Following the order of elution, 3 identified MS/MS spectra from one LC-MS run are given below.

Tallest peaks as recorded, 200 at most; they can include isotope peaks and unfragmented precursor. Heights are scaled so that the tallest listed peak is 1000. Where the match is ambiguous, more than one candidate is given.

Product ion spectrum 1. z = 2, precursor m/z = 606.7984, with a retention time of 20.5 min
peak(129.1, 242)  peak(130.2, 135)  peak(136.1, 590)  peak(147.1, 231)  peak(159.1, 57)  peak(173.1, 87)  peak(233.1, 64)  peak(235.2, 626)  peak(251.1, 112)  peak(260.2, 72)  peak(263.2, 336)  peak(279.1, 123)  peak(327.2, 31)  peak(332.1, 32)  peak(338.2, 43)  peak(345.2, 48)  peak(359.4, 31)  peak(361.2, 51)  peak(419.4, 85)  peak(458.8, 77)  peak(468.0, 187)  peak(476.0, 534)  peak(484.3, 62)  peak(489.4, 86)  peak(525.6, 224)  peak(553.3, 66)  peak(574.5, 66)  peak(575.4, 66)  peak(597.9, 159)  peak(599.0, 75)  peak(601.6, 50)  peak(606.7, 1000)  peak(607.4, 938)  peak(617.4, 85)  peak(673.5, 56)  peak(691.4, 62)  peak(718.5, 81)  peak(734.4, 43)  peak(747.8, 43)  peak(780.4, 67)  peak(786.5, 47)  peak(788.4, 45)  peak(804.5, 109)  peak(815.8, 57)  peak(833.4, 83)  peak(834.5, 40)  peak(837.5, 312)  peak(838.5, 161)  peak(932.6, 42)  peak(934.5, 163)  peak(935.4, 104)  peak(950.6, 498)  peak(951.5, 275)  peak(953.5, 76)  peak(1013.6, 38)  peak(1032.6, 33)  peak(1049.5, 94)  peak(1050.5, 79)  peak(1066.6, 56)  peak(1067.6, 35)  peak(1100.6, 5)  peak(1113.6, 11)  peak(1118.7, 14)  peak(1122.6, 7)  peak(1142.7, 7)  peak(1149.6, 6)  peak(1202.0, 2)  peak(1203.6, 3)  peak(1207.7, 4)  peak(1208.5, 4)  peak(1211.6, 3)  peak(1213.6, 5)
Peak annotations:
  147.1 y1
  260.2 y2
  574.5 y4
  718.5 y6
  833.4 y7
  934.5 y8
  468.0 y8 2+
  1049.5 y9
  525.6 y9 2+
  279.1 b2
  953.5 b8
  1066.6 b9
  129.1 y1-H2O
  1032.6 y9-NH3
  251.1 a2
  597.9 p-H2O 2+
  159.1 W immonium
  834.5 y7 iso1
  1050.5 y9 iso1
  1067.6 b9 iso1
Proposed peptides:
1. YDTDGSKWIK: 99%

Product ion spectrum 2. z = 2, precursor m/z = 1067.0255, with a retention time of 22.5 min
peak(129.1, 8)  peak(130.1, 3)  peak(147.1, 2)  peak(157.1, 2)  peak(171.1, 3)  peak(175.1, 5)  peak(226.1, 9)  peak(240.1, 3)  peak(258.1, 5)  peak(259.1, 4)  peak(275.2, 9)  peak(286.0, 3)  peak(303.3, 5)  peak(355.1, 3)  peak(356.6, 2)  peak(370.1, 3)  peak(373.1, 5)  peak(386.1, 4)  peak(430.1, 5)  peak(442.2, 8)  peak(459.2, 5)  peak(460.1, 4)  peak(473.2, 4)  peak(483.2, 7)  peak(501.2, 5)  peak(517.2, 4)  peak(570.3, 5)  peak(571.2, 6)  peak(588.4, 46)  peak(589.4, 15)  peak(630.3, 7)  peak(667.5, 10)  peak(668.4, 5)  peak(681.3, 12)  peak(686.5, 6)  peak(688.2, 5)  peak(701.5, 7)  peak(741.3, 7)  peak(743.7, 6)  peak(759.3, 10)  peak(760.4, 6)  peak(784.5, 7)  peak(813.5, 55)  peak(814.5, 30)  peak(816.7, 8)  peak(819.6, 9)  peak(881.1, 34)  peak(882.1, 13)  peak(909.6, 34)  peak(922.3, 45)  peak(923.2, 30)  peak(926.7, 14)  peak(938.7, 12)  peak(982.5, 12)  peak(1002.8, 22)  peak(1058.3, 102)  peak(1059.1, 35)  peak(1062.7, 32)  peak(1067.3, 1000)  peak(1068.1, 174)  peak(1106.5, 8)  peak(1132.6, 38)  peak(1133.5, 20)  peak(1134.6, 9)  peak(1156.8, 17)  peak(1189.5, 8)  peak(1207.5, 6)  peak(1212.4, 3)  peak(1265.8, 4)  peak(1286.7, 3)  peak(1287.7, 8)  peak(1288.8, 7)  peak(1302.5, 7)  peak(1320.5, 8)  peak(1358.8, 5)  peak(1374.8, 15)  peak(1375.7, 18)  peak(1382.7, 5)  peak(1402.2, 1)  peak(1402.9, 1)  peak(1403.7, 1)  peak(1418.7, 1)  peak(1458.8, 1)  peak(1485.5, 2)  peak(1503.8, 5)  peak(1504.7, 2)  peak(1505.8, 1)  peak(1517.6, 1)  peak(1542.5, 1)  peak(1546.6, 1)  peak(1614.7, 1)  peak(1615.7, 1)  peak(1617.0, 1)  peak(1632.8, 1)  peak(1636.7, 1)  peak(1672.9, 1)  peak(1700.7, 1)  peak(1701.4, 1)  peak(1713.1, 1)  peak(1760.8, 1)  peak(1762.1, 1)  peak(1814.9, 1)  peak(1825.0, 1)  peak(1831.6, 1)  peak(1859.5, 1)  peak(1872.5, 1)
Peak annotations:
  147.1 y1
  275.2 y2
  588.4 y5
  813.5 y7
  926.7 y8
  1156.8 y10
  1287.7 y11
  1374.8 y12
  688.2 y12 2+
  1503.8 y13
  881.1 y16 2+
  938.7 y17 2+
  171.1 b2
  258.1 b3
  373.1 b4
  430.1 b5
  501.2 b6
  630.3 b7
  759.3 b8
  1106.5 b11
  1207.5 b12
  1320.5 b13
  129.1 y1-H2O
  909.6 y8-NH3
  240.1 b3-H2O
  355.1 b4-H2O
  483.2 b6-H2O
  741.3 b8-H2O
  1189.5 b12-H2O
  1302.5 b13-H2O
  1058.3 p-H2O 2+
  589.4 y5 iso1
  760.4 b8 iso1
  814.5 y7 iso1
  1288.8 y11 iso1
  1504.7 y13 iso1
Proposed peptides:
1. LGSDGAEESMETLPKPSEKK: 99%

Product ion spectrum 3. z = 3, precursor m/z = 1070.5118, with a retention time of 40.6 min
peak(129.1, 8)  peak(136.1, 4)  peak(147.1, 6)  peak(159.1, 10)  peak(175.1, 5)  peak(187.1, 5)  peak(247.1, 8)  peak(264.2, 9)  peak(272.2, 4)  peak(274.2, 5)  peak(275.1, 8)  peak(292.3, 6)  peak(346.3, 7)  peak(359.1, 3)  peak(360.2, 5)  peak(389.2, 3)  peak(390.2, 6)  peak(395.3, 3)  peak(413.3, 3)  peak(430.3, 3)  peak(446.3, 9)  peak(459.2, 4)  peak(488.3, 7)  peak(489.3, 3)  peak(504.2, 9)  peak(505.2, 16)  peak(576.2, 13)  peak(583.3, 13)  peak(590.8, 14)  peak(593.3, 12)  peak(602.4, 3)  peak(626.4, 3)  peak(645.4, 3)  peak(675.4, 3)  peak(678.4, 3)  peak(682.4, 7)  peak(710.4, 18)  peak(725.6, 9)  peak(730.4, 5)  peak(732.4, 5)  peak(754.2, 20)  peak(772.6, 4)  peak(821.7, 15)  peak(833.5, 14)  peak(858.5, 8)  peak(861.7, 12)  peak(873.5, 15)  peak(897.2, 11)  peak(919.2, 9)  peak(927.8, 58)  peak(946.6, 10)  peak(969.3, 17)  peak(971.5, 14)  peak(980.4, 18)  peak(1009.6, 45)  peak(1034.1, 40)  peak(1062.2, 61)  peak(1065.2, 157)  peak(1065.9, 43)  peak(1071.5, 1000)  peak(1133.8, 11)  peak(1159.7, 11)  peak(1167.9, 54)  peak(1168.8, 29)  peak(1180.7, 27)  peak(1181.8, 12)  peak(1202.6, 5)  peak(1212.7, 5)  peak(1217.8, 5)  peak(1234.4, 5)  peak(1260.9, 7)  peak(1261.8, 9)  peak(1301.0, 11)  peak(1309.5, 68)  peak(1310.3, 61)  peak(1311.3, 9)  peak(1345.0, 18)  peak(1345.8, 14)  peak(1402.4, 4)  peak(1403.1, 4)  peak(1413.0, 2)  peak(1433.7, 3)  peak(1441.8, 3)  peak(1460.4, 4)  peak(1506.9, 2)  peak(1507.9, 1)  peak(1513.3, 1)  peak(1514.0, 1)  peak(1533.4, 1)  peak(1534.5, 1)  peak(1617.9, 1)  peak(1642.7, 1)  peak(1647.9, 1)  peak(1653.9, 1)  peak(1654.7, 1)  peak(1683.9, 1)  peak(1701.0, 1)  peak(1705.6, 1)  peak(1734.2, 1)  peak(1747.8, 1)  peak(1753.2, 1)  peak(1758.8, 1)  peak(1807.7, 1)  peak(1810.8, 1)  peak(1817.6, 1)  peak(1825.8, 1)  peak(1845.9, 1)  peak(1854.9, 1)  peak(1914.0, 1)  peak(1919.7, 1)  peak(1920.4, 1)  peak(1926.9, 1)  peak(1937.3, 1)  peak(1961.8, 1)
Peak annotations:
  175.1 y1
  272.2 y2
  359.1 y3
  446.3 y4
  583.3 y5
  682.4 y6
  1202.6 y11
  821.7 y15 2+
  1926.9 y18
  1167.9 y22 2+
  1260.9 y24 2+
  1309.5 y25 2+
  873.5 y25 3+
  1345.0 y26 2+
  1402.4 y27 2+
  593.3 b5
  833.5 b16 2+
  980.4 b28 3+
  274.2 b2-H2O
  275.1 b2-NH3
  390.2 b3-NH3
  504.2 b4-H2O
  505.2 b4-NH3
  576.2 b5-NH3
  858.5 b8-H2O
  264.2 a2
  136.1 Y immonium
Proposed peptides:
1. QYDDAPSVPRGPTPSPVNEQSSAFVHSSPR: 99%

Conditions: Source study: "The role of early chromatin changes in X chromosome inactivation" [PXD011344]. In terms of species, the sample is from Mus musculus. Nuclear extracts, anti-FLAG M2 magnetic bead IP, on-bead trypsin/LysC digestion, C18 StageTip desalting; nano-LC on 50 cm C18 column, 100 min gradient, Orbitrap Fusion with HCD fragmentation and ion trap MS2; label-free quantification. Experimental condition: strain: TX1072 female embryonic stem cell line or derived clone; material: embryonic stem cell nuclear extract; extract: anti-FLAG immunoprecipitation, on-bead digest. Enzyme: trypsin. Measured on Orbitrap Fusion (HCD). Fragments were measured at unit resolution, so match them within 0.5 m/z.